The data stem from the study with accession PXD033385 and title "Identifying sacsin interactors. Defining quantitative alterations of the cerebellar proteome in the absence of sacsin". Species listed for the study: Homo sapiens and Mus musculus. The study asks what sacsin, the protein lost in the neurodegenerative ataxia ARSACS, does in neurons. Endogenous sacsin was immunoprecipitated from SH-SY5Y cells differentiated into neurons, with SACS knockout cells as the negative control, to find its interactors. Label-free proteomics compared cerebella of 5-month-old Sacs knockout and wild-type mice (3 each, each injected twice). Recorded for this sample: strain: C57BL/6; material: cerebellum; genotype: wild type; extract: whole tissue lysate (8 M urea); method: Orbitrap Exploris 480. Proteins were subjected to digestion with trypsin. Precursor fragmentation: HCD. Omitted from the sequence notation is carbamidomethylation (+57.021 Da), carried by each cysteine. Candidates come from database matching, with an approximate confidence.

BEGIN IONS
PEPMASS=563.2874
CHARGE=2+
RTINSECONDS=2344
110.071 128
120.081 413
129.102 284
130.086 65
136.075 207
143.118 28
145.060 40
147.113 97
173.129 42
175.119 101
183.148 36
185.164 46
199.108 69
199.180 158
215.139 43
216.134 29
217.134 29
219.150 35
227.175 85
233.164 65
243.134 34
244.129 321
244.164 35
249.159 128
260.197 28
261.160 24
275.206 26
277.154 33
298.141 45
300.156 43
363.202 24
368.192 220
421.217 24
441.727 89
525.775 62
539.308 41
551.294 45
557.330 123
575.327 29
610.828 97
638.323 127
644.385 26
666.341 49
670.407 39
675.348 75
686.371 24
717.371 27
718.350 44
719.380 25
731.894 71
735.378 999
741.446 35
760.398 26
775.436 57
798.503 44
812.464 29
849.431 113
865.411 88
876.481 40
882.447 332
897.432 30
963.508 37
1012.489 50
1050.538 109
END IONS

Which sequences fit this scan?
SGVFPSNYVR (near certain)

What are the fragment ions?
mz,ion
175.12,y1
551.29,y4
638.32,y5
735.38,y6
368.19,y6++
882.45,y7
441.73,y7++
145.06,b2
244.13,b3
717.37,y6-H2O
718.35,y6-NH3
865.41,y7-NH3
963.51,y8-H2O
216.13,a3
120.08,Imm-F
136.08,Imm-Y
Probably mixed in: LLLEGISSTHVNHLR [z=3] - b2 227.18, y4 539.31, y6 775.44, y7 876.48, y9 1050.54